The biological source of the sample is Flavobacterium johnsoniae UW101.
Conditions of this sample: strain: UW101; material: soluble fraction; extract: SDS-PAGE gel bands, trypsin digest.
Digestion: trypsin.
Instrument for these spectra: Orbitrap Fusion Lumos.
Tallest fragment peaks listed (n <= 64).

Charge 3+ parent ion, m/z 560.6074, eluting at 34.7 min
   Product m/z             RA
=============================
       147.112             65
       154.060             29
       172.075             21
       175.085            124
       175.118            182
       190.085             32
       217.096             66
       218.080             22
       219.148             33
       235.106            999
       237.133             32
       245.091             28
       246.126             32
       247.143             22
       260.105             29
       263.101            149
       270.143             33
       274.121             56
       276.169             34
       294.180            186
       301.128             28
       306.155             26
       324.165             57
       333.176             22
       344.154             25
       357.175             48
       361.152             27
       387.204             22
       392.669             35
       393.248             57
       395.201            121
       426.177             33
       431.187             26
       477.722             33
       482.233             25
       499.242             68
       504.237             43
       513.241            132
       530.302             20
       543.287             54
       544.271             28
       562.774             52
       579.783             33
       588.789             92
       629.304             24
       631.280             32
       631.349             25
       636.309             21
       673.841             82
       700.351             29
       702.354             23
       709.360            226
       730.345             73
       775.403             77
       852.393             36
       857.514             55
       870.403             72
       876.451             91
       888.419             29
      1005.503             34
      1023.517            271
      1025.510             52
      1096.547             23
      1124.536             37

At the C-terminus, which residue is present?
Lysine, symbol K.

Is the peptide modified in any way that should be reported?
Yes, it carries oxidation on H6.

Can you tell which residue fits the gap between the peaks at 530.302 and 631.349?
The spacing of 101.047 matches threonine (T), whose residue mass is 101.048.

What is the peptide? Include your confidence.
DFAGIH[+15.9949]FTGSTHVFK
Match confidence: 0.90

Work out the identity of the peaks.
147.112 y1; 294.180 y2; 393.248 y3; 530.302 y4; 631.349 y5; 775.403 y7; 876.451 y8; 1023.517 y9; 588.789 y10^2; 673.841 y12^2; 709.360 y13^2; 263.101 b2; 504.237 b5; 276.169 y2-H2O; 1005.503 y9-H2O; 579.783 y10-H2O^2; 700.351 y13-H2O^2; 245.091 b2-H2O; 235.106 a2; 219.148 internal VF-CO; 237.133 internal HV; 247.143 internal VF; 301.128 internal H[+15.9949]F; 324.165 internal GIH[+15.9949]; 395.201 internal AGIH[+15.9949]